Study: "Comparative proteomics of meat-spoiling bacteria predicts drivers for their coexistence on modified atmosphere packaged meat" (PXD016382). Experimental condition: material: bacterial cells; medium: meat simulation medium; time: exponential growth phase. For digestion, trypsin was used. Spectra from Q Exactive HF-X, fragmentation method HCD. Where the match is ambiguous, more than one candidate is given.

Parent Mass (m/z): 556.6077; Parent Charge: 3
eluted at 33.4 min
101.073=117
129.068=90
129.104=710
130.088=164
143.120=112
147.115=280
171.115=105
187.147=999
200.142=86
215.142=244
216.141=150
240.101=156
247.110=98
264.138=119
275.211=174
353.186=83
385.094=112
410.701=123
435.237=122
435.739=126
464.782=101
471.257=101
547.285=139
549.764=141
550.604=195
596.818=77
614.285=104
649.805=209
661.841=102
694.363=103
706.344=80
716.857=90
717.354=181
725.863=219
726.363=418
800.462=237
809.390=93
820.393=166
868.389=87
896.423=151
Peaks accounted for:
- y1 +K, 147.115
- y4 +DRE, 547.285
- y5 +F, 694.363
- y6 +D, 809.390
- y7 +S, 896.423
- y9^2+ +TT, 549.764
- y10^2+ +E, 614.285
- y11^2+ +A, 649.805
- y12^2+ +I, 706.344
- y1-H2O, 129.104
- y1-NH3, 130.088
- b2-NH3, 240.101
- b3-NH3, 353.186
- a1, 101.073
- precursor-H2O^3+, 550.604
Rank 1: QQIAETTSDFDREK
Estimated probability: 99%
Next best: none
Modified residues: none | Chemical formula: C69H110N20O28 | Calculated monoisotopic mass: 1666.7798 Da | Error: +12.8 ppm | Intensity explained: 38% | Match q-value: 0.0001 | Order not shown by the fragments: D11-E13